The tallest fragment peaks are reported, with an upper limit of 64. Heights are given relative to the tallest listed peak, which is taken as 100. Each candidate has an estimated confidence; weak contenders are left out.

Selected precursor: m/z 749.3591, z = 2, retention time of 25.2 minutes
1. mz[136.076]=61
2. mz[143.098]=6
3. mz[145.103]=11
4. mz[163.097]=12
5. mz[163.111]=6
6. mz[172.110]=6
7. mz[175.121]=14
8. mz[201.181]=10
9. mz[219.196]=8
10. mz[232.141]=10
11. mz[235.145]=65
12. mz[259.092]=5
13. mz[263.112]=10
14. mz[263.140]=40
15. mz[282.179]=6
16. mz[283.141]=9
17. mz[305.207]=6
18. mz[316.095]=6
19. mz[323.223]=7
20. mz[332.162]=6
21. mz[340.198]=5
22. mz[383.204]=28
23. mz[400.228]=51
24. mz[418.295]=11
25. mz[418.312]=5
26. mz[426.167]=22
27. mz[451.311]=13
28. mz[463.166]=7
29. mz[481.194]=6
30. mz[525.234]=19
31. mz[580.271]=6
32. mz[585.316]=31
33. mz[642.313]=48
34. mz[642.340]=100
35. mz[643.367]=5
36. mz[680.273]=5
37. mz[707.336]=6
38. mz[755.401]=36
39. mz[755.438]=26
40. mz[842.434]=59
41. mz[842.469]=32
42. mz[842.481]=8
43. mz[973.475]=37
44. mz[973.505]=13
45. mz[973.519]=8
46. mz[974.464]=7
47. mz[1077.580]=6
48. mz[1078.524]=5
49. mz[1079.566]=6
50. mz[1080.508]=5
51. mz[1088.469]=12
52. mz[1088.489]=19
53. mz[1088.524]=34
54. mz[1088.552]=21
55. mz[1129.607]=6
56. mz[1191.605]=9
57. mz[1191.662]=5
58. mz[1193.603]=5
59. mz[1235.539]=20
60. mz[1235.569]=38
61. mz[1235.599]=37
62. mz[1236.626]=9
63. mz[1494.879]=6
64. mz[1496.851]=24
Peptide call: VYFDMSIGGQPAGR, 99%
Mods: none | Chemical formula: C66H100N18O20S | Theoretical neutral mass: 1496.7082 Da | Mass error: -3.0 ppm | Cleavages seen: 10 of 13 | Order taken from the database: V1-Y2, G9-Q10, P11-A12
Annotated peaks: y7 642.340, a2 235.145, immonium Y 136.076, y9 842.434, y4 400.228, b2 263.140, y12 1235.569, y10 973.475, y8 755.401, y11 1088.524, y6 585.316, y4-NH3 383.204, internal YFD 426.167, b4 525.234, y1 175.121, y2 232.141, internal GQP 283.141, internal MSI 332.162

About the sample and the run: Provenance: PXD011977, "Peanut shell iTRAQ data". In terms of species, the sample is from Arachis hypogaea. Recorded for this sample: run type: fraction series; material: shell; extract: high-pH reversed-phase peptide fraction; itraq channels: mixed treatment conditions. The protease here was trypsin. For these measurements the instrument was TripleTOF 5600.